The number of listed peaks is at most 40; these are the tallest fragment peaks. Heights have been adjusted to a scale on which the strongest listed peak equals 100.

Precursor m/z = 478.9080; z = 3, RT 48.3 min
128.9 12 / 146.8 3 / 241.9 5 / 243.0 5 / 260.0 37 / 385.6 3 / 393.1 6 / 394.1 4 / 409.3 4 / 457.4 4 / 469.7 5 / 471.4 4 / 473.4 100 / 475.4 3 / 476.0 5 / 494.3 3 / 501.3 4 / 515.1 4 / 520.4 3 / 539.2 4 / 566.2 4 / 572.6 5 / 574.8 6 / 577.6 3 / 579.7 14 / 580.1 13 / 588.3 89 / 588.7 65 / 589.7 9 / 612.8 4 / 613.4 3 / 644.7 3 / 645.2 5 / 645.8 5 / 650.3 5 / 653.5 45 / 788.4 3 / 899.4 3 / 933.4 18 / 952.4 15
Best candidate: KYNLEHNFEIK (confident)
Intensity explained: 39%
Bonds covered: 4 of 10
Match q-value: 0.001
Protein match: Conserved uncharacterized CCG domain protein (TOL2_C18950, K0NG09)
Location: 258-268
Measured neutral mass: 1433.702 Da
Residues the ladder does not order: N3-H6, N7-E9, I10-K11
Explained peaks: 588.3 = b9(2+); 653.5 = y10(2+); 260.0 = y2; 579.7 = b9-17(2+) or b9-18(2+); 393.1 = b6(2+); 650.3 = y5; 572.6 = y9(2+); 501.3 = b4-18; 146.8 = b2(2+)

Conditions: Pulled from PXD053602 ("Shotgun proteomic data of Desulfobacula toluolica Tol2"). Sample from Desulfobacula toluolica Tol2. Conditions of this sample: strain: Tol2; material: cells. Digestion: trypsin. Spectra were acquired on Bruker Daltonics amaZon series. Fragment tolerance: 0.5 m/z.